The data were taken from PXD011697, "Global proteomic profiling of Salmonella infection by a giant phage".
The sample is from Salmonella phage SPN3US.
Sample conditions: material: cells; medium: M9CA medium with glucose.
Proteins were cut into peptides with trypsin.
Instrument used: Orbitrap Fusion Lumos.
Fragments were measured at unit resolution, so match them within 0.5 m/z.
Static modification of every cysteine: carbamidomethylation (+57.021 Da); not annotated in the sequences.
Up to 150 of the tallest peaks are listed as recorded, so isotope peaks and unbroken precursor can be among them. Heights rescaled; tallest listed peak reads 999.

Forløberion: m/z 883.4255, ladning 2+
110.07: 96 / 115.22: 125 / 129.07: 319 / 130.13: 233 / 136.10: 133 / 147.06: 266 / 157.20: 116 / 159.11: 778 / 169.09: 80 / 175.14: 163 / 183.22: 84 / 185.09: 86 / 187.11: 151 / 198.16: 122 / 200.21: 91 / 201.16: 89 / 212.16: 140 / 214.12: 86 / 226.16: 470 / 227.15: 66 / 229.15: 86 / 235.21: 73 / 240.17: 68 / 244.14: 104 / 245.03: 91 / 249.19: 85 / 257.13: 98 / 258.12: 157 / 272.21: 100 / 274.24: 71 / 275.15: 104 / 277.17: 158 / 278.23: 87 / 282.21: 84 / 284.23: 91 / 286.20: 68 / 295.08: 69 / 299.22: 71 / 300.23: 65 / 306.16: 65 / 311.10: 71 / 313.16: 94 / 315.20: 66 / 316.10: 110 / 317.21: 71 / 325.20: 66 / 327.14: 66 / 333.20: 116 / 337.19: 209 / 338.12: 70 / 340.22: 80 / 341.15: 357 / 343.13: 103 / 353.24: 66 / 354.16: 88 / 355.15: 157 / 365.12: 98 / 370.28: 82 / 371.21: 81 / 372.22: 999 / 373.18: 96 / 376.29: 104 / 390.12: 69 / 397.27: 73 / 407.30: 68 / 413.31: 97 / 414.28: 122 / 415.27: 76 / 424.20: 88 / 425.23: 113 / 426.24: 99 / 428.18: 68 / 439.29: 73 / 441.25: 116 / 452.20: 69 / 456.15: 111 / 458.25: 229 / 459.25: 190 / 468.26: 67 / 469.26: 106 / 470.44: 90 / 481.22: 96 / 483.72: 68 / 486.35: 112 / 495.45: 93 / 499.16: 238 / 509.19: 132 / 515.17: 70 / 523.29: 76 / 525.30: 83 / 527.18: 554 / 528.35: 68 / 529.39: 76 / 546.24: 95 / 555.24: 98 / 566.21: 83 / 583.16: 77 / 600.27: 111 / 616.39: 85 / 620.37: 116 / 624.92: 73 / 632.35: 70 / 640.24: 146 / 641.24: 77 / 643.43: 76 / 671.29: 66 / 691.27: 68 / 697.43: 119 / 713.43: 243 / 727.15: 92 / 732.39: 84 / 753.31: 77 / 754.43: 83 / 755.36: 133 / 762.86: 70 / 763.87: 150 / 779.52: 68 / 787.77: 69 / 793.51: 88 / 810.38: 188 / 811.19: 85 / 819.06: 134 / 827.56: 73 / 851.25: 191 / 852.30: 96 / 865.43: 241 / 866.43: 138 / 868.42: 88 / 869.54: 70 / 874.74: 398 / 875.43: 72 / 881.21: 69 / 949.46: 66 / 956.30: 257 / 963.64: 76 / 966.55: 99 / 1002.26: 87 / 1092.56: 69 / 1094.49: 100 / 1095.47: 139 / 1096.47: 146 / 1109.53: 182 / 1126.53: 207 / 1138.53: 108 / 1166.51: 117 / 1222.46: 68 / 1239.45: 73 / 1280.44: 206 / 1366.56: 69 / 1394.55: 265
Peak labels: y1-H2O 129.07, y1 147.06, W immonium 159.11, b3 212.16, y2-H2O 257.13, y2-NH3 258.12, y2 275.15, a4 313.16, b4 341.15, y3-H2O 354.16, y3-NH3 355.15, y3 372.22, y3 iso1 373.18, y4-H2O 468.26, y8++ 483.72, y4 486.35, a5 499.16, b5-H2O 509.19, b5 527.18, b5 iso1 528.35, y5-NH3 583.16, y5 600.27, y10++ 620.37, b6 640.24, b6 iso1 641.24, y6 or y11++ 713.43, y7 810.38, y7 iso1 811.19, p-H2O++ 874.74, y8-NH3 949.46, b8 956.30, y8 966.55, y9-NH3 1109.53, y9 1126.53, b10 1166.51, b11 1280.44, a12 1366.56, b12 1394.55
Suggested sequence: GN[Ammonia-loss]GEWICRPLNNPQK
Probability: 0.70
Observed mass: 1764.836 Da